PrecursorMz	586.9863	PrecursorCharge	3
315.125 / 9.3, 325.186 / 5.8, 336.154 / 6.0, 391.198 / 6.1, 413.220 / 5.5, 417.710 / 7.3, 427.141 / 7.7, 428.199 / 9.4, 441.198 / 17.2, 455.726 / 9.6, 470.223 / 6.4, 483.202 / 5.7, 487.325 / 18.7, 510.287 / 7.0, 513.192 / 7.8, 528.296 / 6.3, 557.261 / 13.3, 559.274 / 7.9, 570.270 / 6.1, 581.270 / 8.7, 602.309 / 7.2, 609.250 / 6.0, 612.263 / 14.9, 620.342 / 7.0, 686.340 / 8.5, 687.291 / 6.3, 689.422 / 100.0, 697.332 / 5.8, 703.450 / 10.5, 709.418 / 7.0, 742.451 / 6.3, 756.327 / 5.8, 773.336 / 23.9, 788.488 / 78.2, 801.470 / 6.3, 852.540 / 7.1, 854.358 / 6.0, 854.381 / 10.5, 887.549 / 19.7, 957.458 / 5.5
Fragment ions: 487.325 (y5), 689.422 (y7), 788.488 (y8), 887.549 (y9), 315.125 (b3), 557.261 (b5), 773.336 (b7), 427.141 (b4-NH3), 854.381 (b8-H2O)
Best hit: DAQELESVVVTTALGVK (confidence 90%)
PTMs: none; Error: -2.3 ppm; Matched intensity: 55%; Bond coverage: 7 of 16; Protein match: SusC-like TonB-dependent receptor (Fjoh_0403, A5FMY7); Position in protein: 97-113; Organism: Flavobacterium johnsoniae; Precursor neutral mass: 1757.937 Da; Specificity: one end was not made by the enzyme

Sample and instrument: Derived from Flavobacterium johnsoniae. Sample conditions: medium: CYE medium. Enzyme: trypsin. Acquired on timsTOF Pro.